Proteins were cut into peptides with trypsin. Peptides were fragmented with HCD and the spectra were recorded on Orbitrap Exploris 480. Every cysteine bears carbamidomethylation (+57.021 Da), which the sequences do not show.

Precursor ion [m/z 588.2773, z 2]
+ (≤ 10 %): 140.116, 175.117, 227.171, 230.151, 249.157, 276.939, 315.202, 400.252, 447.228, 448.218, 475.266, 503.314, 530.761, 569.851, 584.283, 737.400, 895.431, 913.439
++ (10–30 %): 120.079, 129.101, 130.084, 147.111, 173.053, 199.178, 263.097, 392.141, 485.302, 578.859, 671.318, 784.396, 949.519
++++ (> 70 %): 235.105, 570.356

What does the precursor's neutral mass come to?
1174.540 Da, i.e. (m/z − 1.00728) × 2.

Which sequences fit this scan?
DFELSHNWK, confident, 99%

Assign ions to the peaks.
147.111 [y1], 447.228 [y3], 584.283 [y4], 671.318 [y5], 784.396 [y6], 913.439 [y7], 530.761 [y8++], 263.097 [b2], 392.141 [b3], 129.101 [y1-H2O], 130.084 [y1-NH3], 895.431 [y7-H2O], 448.218 [y7-H2O++], 235.105 [a2], 120.079 [imm(F)]

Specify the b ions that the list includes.
b2 and b3.

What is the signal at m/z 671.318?
At m/z 671.318 the ion is y5, which denotes the last 5 residues (SHNWK), charge 1+.

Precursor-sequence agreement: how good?
Computed m/z 588.2776, giving -0.6 ppm error.

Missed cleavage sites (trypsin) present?
No missed cleavages.